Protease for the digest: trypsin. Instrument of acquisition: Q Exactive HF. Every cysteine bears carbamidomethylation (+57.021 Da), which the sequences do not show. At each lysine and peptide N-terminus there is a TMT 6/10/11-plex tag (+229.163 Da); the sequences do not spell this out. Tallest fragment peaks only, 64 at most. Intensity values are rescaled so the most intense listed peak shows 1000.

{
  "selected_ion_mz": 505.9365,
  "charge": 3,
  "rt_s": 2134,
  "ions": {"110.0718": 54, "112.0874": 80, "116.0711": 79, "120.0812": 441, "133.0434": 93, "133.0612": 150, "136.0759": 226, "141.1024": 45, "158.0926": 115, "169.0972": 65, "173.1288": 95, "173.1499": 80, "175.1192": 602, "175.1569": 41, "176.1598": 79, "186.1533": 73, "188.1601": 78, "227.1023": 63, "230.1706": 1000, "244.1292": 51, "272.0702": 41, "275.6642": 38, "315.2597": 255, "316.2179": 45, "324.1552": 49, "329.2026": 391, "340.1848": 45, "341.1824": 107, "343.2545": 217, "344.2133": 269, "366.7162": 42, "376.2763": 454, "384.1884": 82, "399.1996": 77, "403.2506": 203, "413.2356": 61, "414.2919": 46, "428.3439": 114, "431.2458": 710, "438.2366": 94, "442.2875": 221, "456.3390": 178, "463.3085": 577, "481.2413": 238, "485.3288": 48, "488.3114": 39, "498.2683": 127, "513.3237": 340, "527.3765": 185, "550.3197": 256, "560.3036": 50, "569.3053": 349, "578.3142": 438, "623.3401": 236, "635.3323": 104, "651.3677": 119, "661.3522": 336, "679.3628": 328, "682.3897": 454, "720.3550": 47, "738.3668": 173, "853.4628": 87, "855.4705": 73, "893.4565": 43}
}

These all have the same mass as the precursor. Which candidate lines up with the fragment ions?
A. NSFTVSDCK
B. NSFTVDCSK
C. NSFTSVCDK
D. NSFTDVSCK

NSFTVDCSK, choice B.

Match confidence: 0.98
Peak labels:
| m/z | ion |
|---|---|
| 120.0812 | Imm-F |
| 133.0434 | Imm-C(cam) |
| 230.1706 | intact tag |
| 316.2179 | a1 |
| 344.2133 | b1 |
| 376.2763 | y1 |
| 403.2506 | a2 |
| 413.2356 | b2-H2O |
| 431.2458 | b2 |
| 463.3085 | y2 |
| 550.3197 | a3 |
| 560.3036 | b3-H2O |
| 578.3142 | b3 |
| 623.3401 | y3 |
| 651.3677 | a4 |
| 661.3522 | b4-H2O |
| 679.3628 | b4 |
| 720.3550 | y4-H2O |
| 738.3668 | y4 |
| 893.4565 | b6 |